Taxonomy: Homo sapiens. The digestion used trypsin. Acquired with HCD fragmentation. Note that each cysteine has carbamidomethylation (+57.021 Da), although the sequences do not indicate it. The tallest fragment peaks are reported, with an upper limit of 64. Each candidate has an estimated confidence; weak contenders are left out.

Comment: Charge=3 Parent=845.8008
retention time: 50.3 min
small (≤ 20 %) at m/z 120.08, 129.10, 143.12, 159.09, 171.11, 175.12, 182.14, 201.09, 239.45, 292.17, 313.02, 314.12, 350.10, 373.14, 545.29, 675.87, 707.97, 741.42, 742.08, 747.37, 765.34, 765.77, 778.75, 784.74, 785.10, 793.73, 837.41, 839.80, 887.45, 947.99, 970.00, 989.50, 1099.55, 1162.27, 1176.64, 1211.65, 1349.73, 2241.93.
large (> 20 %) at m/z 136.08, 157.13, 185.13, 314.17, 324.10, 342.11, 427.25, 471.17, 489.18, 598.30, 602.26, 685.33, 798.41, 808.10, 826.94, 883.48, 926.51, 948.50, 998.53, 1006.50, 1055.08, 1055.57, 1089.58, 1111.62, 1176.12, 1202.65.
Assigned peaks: 175.12 y1+ +R, 826.94 y13++, 883.48 y14++ +L, 947.99 y15++ +E, 998.53 y16++ +T, 1055.08 y17++ +L, 1111.62 y18++ +L, 741.42 y18+++, 1176.12 y19++ +E, 1211.65 y20++ +A, 185.13 b2+ +IA, 314.17 b3+ +E, 427.25 b4+ +L, 1202.65 y20-H2O++, 157.13 a2+, 839.80 prec-H2O+++
Sequence: IAELLTELHQLIKQTQEERSR [0.90]
Modifications: none; Chemical formula: C109H187N33O36; Mass error: -0.4 ppm; Intensity explained: 34%; From protein: SAGA-associated factor 29 (SGF29, Q96ES7); Precursor neutral mass: 2534.381 Da; Stretches of unproven order: H9-S20